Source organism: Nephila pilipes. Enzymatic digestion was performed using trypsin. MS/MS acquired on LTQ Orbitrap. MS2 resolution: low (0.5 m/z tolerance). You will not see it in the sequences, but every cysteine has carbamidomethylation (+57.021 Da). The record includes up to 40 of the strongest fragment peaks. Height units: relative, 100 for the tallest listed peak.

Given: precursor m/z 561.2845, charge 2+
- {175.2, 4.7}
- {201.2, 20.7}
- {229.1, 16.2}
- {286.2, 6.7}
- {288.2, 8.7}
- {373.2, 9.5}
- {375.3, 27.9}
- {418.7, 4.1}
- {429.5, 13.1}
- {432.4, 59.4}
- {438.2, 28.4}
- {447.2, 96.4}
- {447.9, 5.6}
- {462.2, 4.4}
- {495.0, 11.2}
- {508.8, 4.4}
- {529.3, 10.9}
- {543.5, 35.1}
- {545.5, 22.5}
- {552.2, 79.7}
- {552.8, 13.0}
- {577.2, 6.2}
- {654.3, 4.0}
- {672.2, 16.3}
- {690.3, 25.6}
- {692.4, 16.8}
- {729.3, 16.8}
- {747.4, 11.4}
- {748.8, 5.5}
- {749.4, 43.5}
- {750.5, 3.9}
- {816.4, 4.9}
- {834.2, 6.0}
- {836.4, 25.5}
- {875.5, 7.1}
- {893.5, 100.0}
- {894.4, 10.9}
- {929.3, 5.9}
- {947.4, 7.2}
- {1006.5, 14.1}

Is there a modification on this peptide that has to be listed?
Yes. What should be reported: oxidation on M6.

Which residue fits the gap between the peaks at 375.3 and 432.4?
The interval measures 57.1 and matches glycine (G), residue mass 57.0.

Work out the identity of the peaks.
y1 +R at 175.2 | y2 +L at 288.2 | y3 +S at 375.3 | y4 +G at 432.4 | y5 +L at 545.5 | y6 +M(+15.99) at 692.4 | y7 +G at 749.4 | y8 +S at 836.4 | y8^2+ at 418.7 | y9 +G at 893.5 | y9^2+ at 447.2 | y10 +L at 1006.5 | b2 +DL at 229.1 | b3 +G at 286.2 | b4 +S at 373.2 | b6 +GM(+15.99) at 577.2 | b7 +L at 690.3 | b8 +G at 747.4 | b9 +S at 834.2 | b10 +L at 947.4 | y9-H2O at 875.5 | y9-H2O^2+ at 438.2 | y10-H2O^2+ at 495.0 | b7-H2O at 672.2 | b8-H2O at 729.3 | b9-H2O at 816.4 | b10-H2O at 929.3 | a2 at 201.2 | precursor-H2O^2+ at 552.2 | y7 13C at 750.5 | y9 13C at 894.4

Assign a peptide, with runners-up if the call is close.
DLGSGM(+15.99)LGSLR (prob. 0.99)